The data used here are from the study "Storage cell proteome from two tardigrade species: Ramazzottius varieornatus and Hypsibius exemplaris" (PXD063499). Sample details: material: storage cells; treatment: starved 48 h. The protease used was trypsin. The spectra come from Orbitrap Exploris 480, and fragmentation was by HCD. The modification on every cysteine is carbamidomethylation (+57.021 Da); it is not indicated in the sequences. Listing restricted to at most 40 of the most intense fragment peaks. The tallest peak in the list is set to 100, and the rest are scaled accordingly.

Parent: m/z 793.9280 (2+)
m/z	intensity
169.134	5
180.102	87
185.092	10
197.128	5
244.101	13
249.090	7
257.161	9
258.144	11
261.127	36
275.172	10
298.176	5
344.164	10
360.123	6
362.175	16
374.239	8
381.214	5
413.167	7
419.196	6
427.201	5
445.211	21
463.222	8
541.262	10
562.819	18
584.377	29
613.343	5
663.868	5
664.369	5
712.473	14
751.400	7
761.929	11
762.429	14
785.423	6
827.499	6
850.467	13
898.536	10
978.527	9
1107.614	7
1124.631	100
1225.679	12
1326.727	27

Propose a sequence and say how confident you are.
1. LM(+15.99)TTPEADKPIVQK - confident, 99%

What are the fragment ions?
275.172  y2
374.239  y3
584.377  y5
712.473  y6
827.499  y7
898.536  y8
1124.631  y10
562.819  y10++
1225.679  y11
613.343  y11++
1326.727  y12
663.868  y12++
261.127  b2
362.175  b3
463.222  b4
257.161  y2-H2O
258.144  y2-NH3
1107.614  y10-NH3
197.128  b2-CH4SO
298.176  b3-CH4SO
344.164  b3-H2O
445.211  b4-H2O
761.929  p-CH4SO++
249.090  M(+15.99)T internal
413.167  PEAD internal
541.262  PEADK internal
664.369  y12++ iso1
762.429  p-CH4SO++ iso1

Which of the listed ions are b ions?
b2, b3 and b4.

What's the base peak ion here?
Ion: y10. m/z: 1124.631. Corresponds to the last 10 residues (PEADKPIVQK), charge 1+.

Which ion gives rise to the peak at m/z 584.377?
The signal at m/z 584.377 is annotated y5: the last 5 residues (PIVQK), charge 1+.

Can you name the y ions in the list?
y2, y3, y5, y6, y7, y8, y10, y11 and y12.